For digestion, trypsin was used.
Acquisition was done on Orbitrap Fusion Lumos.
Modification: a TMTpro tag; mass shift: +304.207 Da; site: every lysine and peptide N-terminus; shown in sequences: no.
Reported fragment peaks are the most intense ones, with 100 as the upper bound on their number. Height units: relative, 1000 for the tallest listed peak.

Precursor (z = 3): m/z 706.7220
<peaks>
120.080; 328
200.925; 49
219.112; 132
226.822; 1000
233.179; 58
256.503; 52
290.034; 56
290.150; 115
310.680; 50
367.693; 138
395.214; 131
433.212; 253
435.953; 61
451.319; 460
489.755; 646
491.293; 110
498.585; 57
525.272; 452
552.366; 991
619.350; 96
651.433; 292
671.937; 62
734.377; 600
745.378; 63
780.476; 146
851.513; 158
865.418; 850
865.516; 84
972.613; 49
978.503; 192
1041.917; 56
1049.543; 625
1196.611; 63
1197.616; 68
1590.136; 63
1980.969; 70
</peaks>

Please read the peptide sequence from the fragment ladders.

Precursor m/z 706.7220 at 3+ works out to 2117.144 Da neutral mass.

y ladder from the C-terminus, baseline water + proton = 19.018:
y1 451.319: +432.301 = K(+304.21)
y2 552.366: +101.047 = T
y3 651.433: +99.067 = V
y4 780.476: +129.043 = E
y5 851.513: +71.037 = A
MH+ exceeds the last y ion by 1266.64, corresponding to a gap of unknown composition

The b ions, taken from the N-terminus, build up from a proton (1.007):
b1 491.293: +490.286 = W with the terminal +304.21
b2 619.350: +128.057 = Q
b3 734.377: +115.027 = D
b4 865.418: +131.041 = M
b5 978.503: +113.085 = L/I
b6 1049.543: +71.040 = A
b7 1196.611: +147.068 = F

Joining the ladders at b 1196.611 and y 851.513: 71.03 = A

This spectrum was matched to WQDMLAFAAEVTK, which has a computed mass of 2117.148 Da. The steps do not tell L from I, so the letters chosen there are not shown by the ladders.

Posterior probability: 0.99
Peak annotations:
mz,ion
552.366,y2
865.418,b4
1049.543,b6
734.377,b3
451.319,y1
120.080,immonium F
651.433,y3
978.503,b5
851.513,y5
780.476,y4
219.112,int AF
290.150,int AFA
491.293,b1
619.350,b2
1197.616,b7 iso1
1196.611,b7